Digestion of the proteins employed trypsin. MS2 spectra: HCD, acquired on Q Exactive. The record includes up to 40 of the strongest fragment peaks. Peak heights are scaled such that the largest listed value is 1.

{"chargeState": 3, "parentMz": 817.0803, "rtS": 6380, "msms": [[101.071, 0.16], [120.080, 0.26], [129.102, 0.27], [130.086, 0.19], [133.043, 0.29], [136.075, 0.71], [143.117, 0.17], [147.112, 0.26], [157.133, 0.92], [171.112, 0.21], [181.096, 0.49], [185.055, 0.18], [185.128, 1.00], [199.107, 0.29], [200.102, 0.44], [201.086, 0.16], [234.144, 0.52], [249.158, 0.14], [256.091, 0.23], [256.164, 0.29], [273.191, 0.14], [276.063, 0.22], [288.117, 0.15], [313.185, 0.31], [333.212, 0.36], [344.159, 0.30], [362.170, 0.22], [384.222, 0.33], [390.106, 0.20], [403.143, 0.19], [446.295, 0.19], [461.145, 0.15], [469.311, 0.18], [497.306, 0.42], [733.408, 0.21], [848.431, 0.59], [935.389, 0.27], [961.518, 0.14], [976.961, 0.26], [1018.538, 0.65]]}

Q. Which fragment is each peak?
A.
| m/z | ion |
|---|---|
| 147.112 | y1 +K |
| 234.144 | y2 +S |
| 333.212 | y3 +V |
| 446.295 | y4 +I |
| 733.408 | y7 +SAE |
| 848.431 | y8 +D |
| 961.518 | y9 +L |
| 1018.538 | y10 +G |
| 976.961 | y18++ |
| 185.128 | b2 +AL |
| 256.164 | b3 +A |
| 384.222 | b4 +Q |
| 497.306 | b5 +L |
| 129.102 | y1-H2O |
| 130.086 | y1-NH3 |
| 157.133 | a2 |
| 469.311 | a5 |
| 143.117 | internal GL-CO |
| 171.112 | internal GL |
| 181.096 | internal PT-H2O |
| 199.107 | internal PT |
| 200.102 | internal AQ |
| 201.086 | internal AE |
| 276.063 | internal C(cam)D |
| 288.117 | internal SAE |
| 313.185 | internal LAQ |
| 344.159 | internal PTY-H2O |
| 362.170 | internal PTY |
| 390.106 | internal C(cam)DN |
| 403.143 | internal DSAE |
| 461.145 | internal C(cam)DNA |
| 101.071 | imm. Q |
| 133.043 | imm. C(cam) |
| 136.075 | imm. Y |

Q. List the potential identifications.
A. ALAQLPTYIC(cam)DNAGLDSAEIVSK [confident, 99%]

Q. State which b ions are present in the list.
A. b2, b3, b4 and b5.

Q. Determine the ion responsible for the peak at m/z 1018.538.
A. The peak at m/z 1018.538 is assigned to y10, which represents the last 10 residues (GLDSAEIVSK), charge 1+.

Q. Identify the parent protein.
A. T-complex protein 1 subunit beta (bma-cct-2, A0A0K0IYP3), residues 436 to 458.